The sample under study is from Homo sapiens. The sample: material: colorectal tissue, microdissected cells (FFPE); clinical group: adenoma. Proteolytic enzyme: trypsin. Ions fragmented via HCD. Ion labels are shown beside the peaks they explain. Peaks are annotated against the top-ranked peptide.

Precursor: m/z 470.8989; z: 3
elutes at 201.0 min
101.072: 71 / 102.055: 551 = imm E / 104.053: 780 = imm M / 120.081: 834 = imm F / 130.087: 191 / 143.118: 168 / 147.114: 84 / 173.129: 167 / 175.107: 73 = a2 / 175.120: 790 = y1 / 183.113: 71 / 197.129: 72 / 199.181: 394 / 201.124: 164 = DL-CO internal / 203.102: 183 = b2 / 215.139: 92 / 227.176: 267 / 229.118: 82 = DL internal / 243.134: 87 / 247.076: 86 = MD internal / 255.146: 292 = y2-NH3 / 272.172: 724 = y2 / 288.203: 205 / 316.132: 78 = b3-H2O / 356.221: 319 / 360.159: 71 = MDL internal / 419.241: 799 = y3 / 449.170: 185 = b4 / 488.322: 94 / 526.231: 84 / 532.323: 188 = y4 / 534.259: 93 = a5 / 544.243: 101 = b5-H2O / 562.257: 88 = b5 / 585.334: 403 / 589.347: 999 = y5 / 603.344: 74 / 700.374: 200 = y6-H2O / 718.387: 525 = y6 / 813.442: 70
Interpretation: TTMDLMEGLFPR
Reliability: near certain
Formula: C61H99N15O19S2
Error: +4.6 ppm
Matched intensity: 73%